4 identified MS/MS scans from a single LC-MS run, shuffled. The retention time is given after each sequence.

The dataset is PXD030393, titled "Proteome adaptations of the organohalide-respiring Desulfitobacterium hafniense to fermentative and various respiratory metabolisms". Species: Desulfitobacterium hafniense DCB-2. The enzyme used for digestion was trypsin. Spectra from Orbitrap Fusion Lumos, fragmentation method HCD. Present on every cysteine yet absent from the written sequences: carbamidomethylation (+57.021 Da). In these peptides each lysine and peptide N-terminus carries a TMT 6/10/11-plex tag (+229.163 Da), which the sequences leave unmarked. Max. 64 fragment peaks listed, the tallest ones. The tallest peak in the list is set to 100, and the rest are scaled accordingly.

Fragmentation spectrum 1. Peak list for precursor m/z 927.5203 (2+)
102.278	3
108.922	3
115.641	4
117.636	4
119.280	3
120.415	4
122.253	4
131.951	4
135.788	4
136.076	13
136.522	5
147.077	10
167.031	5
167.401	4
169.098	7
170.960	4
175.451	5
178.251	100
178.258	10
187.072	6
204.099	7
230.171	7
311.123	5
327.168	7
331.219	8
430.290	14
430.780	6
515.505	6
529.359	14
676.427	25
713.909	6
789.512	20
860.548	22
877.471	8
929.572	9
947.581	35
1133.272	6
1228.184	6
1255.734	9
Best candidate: TVVFLASPAASYITGQ (99%)
Annotated peaks:
102.278	3	unassigned
108.922	3	unassigned
115.641	4	unassigned
117.636	4	unassigned
119.280	3	unassigned
120.415	4	unassigned
122.253	4	unassigned
131.951	4	unassigned
135.788	4	unassigned
136.076	13	immonium Y
136.522	5	unassigned
147.077	10	y1
167.031	5	unassigned
167.401	4	unassigned
169.098	7	int PA
170.960	4	unassigned
175.451	5	unassigned
178.251	100	unassigned
178.258	10	unassigned
187.072	6	y2-NH3
204.099	7	y2
230.171	7	tag ion
311.123	5	unassigned
327.168	7	int ASPA
331.219	8	b1
430.290	14	b2
430.780	6	unassigned
515.505	6	unassigned
529.359	14	b3
676.427	25	b4
713.909	6	unassigned
789.512	20	b5
860.548	22	b6
877.471	8	unassigned
929.572	9	b7-H2O
947.581	35	b7
1133.272	6	unassigned
1228.184	6	unassigned
1255.734	9	b11-H2O
Recorded at 120.1 min

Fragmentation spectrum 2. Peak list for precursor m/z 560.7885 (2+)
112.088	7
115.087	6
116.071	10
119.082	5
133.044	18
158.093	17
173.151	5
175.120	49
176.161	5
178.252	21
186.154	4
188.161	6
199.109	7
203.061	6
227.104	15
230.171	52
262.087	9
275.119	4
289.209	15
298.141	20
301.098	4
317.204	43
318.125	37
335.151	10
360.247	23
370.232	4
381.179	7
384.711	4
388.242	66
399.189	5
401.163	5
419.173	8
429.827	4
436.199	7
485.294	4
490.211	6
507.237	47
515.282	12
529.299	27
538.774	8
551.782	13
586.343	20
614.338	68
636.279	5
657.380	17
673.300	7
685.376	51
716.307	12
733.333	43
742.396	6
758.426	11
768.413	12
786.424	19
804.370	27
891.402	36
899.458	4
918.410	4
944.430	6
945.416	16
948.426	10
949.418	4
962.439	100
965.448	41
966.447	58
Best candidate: SAPEATCR (99%)
Annotated peaks:
112.088	7	immonium R-NH3
115.087	6	unassigned
116.071	10	unassigned
119.082	5	unassigned
133.044	18	immonium C(cam)
158.093	17	y1-NH3
173.151	5	unassigned
175.120	49	y1
176.161	5	unassigned
178.252	21	unassigned
186.154	4	unassigned
188.161	6	unassigned
199.109	7	int PE-CO
203.061	6	unassigned
227.104	15	int PE
230.171	52	tag ion
262.087	9	int TC
275.119	4	unassigned
289.209	15	a1
298.141	20	int APE
301.098	4	unassigned
317.204	43	b1
318.125	37	y2-NH3
335.151	10	y2
360.247	23	a2
370.232	4	b2-H2O
381.179	7	unassigned
384.711	4	unassigned
388.242	66	b2
399.189	5	int PEAT
401.163	5	unassigned
419.173	8	y3-NH3
429.827	4	unassigned
436.199	7	y3
485.294	4	b3
490.211	6	y4-NH3
507.237	47	y4
515.282	12	unassigned
529.299	27	unassigned
538.774	8	unassigned
551.782	13	parent-H2O^2
586.343	20	a4
614.338	68	b4
636.279	5	y5
657.380	17	a5
673.300	7	unassigned
685.376	51	b5
716.307	12	y6-NH3
733.333	43	y6
742.396	6	unassigned
758.426	11	a6
768.413	12	b6-H2O
786.424	19	b6
804.370	27	y7
891.402	36	unassigned
899.458	4	unassigned
918.410	4	unassigned
944.430	6	unassigned
945.416	16	unassigned
948.426	10	unassigned
949.418	4	unassigned
962.439	100	unassigned
965.448	41	unassigned
966.447	58	unassigned
Recorded at 42.1 min

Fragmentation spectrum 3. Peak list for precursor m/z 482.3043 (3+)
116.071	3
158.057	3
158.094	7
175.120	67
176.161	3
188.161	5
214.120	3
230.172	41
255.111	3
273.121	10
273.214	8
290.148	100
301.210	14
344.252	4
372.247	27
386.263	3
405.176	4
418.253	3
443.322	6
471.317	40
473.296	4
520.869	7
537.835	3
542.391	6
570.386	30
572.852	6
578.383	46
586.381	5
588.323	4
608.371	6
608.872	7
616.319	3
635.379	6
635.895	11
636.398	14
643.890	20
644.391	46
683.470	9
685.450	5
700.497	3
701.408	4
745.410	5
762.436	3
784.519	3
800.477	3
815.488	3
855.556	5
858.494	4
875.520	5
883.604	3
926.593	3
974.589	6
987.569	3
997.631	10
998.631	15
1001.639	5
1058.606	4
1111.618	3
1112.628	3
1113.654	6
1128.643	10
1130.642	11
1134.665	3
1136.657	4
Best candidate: AAVVIKDDR (99%)
Annotated peaks:
116.071	3	unassigned
158.057	3	unassigned
158.094	7	y1-NH3
175.120	67	y1
176.161	3	unassigned
188.161	5	unassigned
214.120	3	unassigned
230.172	41	tag ion
255.111	3	unassigned
273.121	10	y2-NH3
273.214	8	a1
290.148	100	y2
301.210	14	b1
344.252	4	a2
372.247	27	b2
386.263	3	unassigned
405.176	4	y3
418.253	3	unassigned
443.322	6	a3
471.317	40	b3
473.296	4	int KD
520.869	7	b6^2
537.835	3	unassigned
542.391	6	a4
570.386	30	b4
572.852	6	y8^2
578.383	46	b7^2
586.381	5	int IKD
588.323	4	int KDD
608.371	6	unassigned
608.872	7	unassigned
616.319	3	unassigned
635.379	6	unassigned
635.895	11	b8^2
636.398	14	b8^2 isotope
643.890	20	unassigned
644.391	46	unassigned
683.470	9	b5
685.450	5	int VIKD
700.497	3	unassigned
701.408	4	int IKDD
745.410	5	y4-NH3
762.436	3	y4
784.519	3	unassigned
800.477	3	unassigned
815.488	3	unassigned
855.556	5	unassigned
858.494	4	y5-NH3
875.520	5	y5
883.604	3	unassigned
926.593	3	unassigned
974.589	6	y6
987.569	3	unassigned
997.631	10	unassigned
998.631	15	unassigned
1001.639	5	unassigned
1058.606	4	unassigned
1111.618	3	unassigned
1112.628	3	unassigned
1113.654	6	unassigned
1128.643	10	unassigned
1130.642	11	unassigned
1134.665	3	unassigned
1136.657	4	unassigned
Recorded at 64.3 min

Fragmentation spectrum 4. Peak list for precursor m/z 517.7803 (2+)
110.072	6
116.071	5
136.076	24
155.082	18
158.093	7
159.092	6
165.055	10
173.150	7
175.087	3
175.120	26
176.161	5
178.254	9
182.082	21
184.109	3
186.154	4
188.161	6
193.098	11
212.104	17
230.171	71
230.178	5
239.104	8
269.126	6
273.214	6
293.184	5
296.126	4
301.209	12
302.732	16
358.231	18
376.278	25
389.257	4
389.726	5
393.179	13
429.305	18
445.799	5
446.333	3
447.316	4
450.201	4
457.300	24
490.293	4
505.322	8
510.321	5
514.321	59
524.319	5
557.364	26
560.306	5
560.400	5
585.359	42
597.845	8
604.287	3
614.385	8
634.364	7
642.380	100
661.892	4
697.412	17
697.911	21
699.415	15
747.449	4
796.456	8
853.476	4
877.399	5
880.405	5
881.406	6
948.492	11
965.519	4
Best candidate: AGVGAGPGGY (99%)
Annotated peaks:
110.072	6	unassigned
116.071	5	unassigned
136.076	24	immonium Y
155.082	18	int GP
158.093	7	unassigned
159.092	6	unassigned
165.055	10	unassigned
173.150	7	unassigned
175.087	3	unassigned
175.120	26	unassigned
176.161	5	unassigned
178.254	9	unassigned
182.082	21	y1
184.109	3	unassigned
186.154	4	unassigned
188.161	6	unassigned
193.098	11	unassigned
212.104	17	int GPG
230.171	71	tag ion
230.178	5	unassigned
239.104	8	y2
269.126	6	int GPGG
273.214	6	a1
293.184	5	unassigned
296.126	4	y3
301.209	12	b1
302.732	16	unassigned
358.231	18	b2
376.278	25	unassigned
389.257	4	unassigned
389.726	5	unassigned
393.179	13	y4
429.305	18	a3
445.799	5	unassigned
446.333	3	unassigned
447.316	4	unassigned
450.201	4	y5
457.300	24	b3
490.293	4	unassigned
505.322	8	unassigned
510.321	5	unassigned
514.321	59	b4
524.319	5	unassigned
557.364	26	a5
560.306	5	unassigned
560.400	5	unassigned
585.359	42	b5
597.845	8	unassigned
604.287	3	unassigned
614.385	8	a6
634.364	7	unassigned
642.380	100	b6
661.892	4	unassigned
697.412	17	unassigned
697.911	21	unassigned
699.415	15	unassigned
747.449	4	unassigned
796.456	8	b8
853.476	4	b9
877.399	5	unassigned
880.405	5	unassigned
881.406	6	unassigned
948.492	11	unassigned
965.519	4	unassigned
Recorded at 67.9 min